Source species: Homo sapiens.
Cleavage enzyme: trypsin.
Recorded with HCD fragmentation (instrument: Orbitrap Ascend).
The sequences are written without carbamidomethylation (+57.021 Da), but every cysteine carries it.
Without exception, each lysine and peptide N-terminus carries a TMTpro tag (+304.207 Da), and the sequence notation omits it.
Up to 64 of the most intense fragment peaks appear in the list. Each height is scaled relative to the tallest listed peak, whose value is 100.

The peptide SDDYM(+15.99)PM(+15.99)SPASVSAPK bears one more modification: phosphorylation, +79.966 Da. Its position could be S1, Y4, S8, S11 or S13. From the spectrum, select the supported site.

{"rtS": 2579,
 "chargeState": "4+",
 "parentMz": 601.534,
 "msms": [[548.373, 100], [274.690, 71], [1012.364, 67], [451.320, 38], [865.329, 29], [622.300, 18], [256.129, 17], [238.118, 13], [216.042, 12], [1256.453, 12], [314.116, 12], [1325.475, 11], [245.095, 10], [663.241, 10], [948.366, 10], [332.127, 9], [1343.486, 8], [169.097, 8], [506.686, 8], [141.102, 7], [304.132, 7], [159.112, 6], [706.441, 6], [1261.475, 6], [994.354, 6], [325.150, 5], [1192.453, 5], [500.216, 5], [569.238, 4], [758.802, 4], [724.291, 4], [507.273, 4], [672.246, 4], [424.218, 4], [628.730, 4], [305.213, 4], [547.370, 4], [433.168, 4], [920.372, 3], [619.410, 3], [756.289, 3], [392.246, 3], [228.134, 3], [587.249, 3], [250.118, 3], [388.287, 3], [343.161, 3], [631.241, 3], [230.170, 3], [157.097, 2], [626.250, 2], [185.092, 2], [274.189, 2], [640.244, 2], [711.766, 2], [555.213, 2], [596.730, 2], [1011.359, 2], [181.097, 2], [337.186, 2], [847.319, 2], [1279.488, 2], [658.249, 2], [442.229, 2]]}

A modification at Y4 accounts for b1 at 392.246, b2 at 507.273 and b3 at 622.300, whereas one at S1 does not. The signal assigned to b4 at 865.329, b5 at 1012.364 and b7 at 1256.453 is compatible with Y4 and not with S8. Fits Y4, not S11: b4 at 865.329, b5 at 1012.364 and b7 at 1256.453. The peptide is SDDY(+79.97)M(+15.99)PM(+15.99)SPASVSAPK, with the modification on Y4.

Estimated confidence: 0.99
Peak annotations: y1 = 451.320, y2 = 548.373, y2²⁺ = 274.690, y3 = 619.410, y4 = 706.441, b1 = 392.246, b2 = 507.273, b3 = 622.300, b4 = 865.329, b5 = 1012.364, b7 = 1256.453, b8 = 1343.486, b4-H2O = 847.319, b5-CH4SO = 948.366, b5-H2O = 994.354, b7-CH4SO = 1192.453, b8-CH4SO = 1279.488, b8-H2O = 1325.475, internal-PA-CO = 141.102, internal-SP-CO = 157.097, internal-PA = 169.097, internal-SP = 185.092, internal-SPA-H2O = 238.118, internal-M(+15.99)P = 245.095, internal-SPA = 256.129, internal-PM(+15.99)S-H2O = 314.116, internal-PM(+15.99)S = 332.127, internal-SPAS = 343.161, internal-PASVS = 442.229, internal-PM(+15.99)SPA = 500.216, internal-PM(+15.99)SPAS = 587.249, imm(Y(ph)) = 216.042, whole tag = 305.213